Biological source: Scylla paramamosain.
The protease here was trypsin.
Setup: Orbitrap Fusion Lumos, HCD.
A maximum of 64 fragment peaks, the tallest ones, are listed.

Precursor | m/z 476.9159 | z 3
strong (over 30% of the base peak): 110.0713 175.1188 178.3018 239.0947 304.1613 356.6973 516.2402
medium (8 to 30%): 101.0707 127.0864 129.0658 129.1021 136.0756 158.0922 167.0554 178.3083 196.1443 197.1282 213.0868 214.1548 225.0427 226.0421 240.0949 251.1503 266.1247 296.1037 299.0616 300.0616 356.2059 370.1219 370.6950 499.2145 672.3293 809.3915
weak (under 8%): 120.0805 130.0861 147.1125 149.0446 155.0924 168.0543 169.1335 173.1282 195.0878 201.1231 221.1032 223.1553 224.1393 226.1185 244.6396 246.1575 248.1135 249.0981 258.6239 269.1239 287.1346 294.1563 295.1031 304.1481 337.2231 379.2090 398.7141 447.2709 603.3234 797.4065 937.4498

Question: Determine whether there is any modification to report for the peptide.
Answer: No, none.

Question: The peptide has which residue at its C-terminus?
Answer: The residue is arginine (R).

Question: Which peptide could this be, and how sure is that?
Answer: QILHQHGVPDER - very strong

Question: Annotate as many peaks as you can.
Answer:
y1: 175.1188
y2: 304.1613
y4: 516.2402
y4++: 258.6239
y6: 672.3293
y7: 809.3915
y8: 937.4498
b6++: 379.2090
y1-NH3: 158.0922
y2-NH3: 287.1346
y4-NH3: 499.2145
b2-H2O: 224.1393
b3-H2O: 337.2231
b5-NH3: 603.3234
b6-NH3++: 370.6950
b7-NH3: 797.4065
b7-H2O++: 398.7141
a1: 101.0707
a2: 214.1548
VP-CO internal: 169.1335
HG internal: 195.0878
VP internal: 197.1282
PD internal: 213.0868
LH-CO internal: 223.1553
LH internal: 251.1503
HQ internal: 266.1247
HGV internal: 294.1563
imm. H: 110.0713